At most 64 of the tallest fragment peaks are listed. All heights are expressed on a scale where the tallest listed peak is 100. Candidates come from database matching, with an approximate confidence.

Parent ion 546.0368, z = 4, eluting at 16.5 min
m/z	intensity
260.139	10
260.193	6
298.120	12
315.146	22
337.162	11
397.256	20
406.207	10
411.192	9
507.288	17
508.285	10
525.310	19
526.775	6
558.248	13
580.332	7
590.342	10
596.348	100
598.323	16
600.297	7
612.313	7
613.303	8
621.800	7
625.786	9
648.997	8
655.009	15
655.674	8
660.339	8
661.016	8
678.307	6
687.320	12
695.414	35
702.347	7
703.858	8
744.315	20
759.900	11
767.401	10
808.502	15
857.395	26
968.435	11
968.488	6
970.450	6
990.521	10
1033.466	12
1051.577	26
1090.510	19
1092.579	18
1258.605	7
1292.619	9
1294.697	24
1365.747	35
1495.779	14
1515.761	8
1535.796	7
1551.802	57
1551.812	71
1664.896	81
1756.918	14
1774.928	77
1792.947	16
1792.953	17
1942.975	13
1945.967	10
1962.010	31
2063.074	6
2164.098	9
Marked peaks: y2 at 260.193 | y3 at 397.256 | y4 at 525.310 | y5 at 596.348 | y6 at 695.414 | y7 at 808.502 | y10 at 1051.577 | y11^2 at 590.342 | y12 at 1294.697 | y13 at 1365.747 | y15 at 1551.812 | y16 at 1664.896 | y17 at 1792.953 | y17^3 at 598.323 | y18^3 at 660.339 | b13^2 at 687.320 | y4-NH3 at 508.285 | y15-H2O^2 at 767.401 | y17-H2O at 1774.928 | y18-NH3 at 1962.010 | y19-NH3 at 2063.074 | b5-H2O at 612.313 | b5-NH3 at 613.303 | b13-H2O^2 at 678.307 | int. WQ at 315.146 | int. AQH at 337.162
Proposed peptide: TTWQLGEADKGGELVAQHLK (99%)
Share of listed intensity explained: 60%
Backbone bonds with an ion: 14 of 19
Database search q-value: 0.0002
Protein match: Tetratricopeptide TPR_2 repeat protein (Amuc_0544, B2UP12)
Protein's organism: Akkermansia muciniphila
Measured neutral mass: 2180.118 Da
Specificity: one end was not made by the enzyme
Residues whose order the peaks leave open: G6-E7, G11-E13, L19-K20

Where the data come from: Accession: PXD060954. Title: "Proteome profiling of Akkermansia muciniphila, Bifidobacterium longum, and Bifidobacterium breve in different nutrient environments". Species sampled: Akkermansia muciniphila ATCC BAA-835. Experimental condition: strain: ATCC BAA-835; treatment: monoculture; medium: BHI base medium; material: cell pellet; time: 24 h. enzyme=trypsin. Measured on timsTOF Pro.